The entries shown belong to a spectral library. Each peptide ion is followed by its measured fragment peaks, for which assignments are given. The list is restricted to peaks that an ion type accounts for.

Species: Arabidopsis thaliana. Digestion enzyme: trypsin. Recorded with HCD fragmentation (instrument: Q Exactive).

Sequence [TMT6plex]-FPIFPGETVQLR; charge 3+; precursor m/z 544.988
120.08 | 100 [imm(F)] / 155.08 | 11 [internal PG] / 158.09 | 5 [y1-NH3] / 175.12 | 15 [y1] /
230.17 | 25 [tag ion] / 284.13 | 7 [internal PGE] / 349.25 | 8 [a1] / 377.24 | 47 [b1] /
385.18 | 5 [internal PGET] / 416.27 | 7 [y3] / 474.30 | 20 [b2] / 515.34 | 6 [y4] /
559.39 | 17 [a3] / 587.38 | 44 [b3] / 588.38 | 14 [b3 iso1] / 616.38 | 17 [y5] /
706.46 | 10 [a4] / 734.46 | 9 [b4] / 745.43 | 9 [y6] / 784.45 | 6 [y7-H2O] /
802.45 | 35 [y7] / 899.50 | 29 [y8]
Match confidence: 0.99